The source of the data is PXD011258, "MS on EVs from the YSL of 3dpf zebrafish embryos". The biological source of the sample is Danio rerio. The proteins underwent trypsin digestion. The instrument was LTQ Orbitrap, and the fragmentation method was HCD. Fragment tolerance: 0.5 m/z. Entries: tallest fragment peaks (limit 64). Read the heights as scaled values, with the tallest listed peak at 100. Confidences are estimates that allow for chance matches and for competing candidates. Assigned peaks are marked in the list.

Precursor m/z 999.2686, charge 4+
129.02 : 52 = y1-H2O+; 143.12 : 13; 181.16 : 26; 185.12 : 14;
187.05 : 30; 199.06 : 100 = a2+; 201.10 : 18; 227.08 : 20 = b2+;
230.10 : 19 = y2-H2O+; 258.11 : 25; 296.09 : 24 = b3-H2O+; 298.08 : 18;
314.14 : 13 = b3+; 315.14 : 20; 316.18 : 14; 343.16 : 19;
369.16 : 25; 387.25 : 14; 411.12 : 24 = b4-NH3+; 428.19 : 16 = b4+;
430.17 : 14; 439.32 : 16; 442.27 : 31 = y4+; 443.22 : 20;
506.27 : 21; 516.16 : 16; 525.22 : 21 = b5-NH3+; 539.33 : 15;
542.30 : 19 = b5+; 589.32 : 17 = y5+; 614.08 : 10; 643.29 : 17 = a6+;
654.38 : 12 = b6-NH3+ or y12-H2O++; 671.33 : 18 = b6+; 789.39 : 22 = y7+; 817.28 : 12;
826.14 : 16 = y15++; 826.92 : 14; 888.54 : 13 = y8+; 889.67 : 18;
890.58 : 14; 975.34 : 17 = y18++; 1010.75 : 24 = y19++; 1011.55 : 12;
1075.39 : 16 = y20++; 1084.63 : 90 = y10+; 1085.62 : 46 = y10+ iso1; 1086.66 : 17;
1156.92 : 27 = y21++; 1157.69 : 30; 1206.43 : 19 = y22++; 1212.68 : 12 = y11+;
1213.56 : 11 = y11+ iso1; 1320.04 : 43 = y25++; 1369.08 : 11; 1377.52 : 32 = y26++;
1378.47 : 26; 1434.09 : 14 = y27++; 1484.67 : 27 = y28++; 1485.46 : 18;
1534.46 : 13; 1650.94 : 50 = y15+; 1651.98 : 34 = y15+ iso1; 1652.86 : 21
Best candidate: (+42.01)-AISNNEADAVTLDGGLVYEAGLKPNNLKPVVAEFHGTK
Assignment confidence: more likely than not
Other candidates: none